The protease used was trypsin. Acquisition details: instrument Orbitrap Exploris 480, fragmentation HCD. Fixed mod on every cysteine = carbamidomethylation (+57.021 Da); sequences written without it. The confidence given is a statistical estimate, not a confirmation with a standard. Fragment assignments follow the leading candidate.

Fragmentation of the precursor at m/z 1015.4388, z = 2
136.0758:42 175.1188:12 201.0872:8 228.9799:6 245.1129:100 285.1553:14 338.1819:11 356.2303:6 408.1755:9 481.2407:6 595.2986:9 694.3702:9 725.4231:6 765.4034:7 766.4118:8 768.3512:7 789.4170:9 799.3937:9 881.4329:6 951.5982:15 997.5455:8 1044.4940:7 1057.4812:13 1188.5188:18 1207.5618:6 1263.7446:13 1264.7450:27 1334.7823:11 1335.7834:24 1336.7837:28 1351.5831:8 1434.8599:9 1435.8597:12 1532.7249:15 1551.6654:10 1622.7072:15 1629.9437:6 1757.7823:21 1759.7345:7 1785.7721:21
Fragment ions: 245.1129 y2 +PE; 408.1755 y3 +Y; 799.3937 b7; 1057.4812 b9 +EE; 1188.5188 b10 +M; 1351.5831 b11 +Y; 1551.6654 b13 +AE; 1622.7072 b14 +A; 1785.7721 b15 +Y; 201.0872 int(AE); 136.0758 immonium Y
Candidates: {"GIREDLDEEMYAEAYPE": 0.90}
PTMs: none | Elemental formula: C87H128N20O34S | Calculated mass: 2028.8623 Da | Precursor mass error: +0.4 ppm | Share of listed intensity explained: 44% | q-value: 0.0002 | Order not shown by the fragments: G1-D7, A12-E13, P16-E17
Probably mixed in: GLMVGHVAPEAAVGGPIALIR (2+, m/z 1014.57): 175.1188 y1; 595.2986 b6; 694.3702 b7; 765.4034 b8; 1263.7446 y13; 1334.7823 y14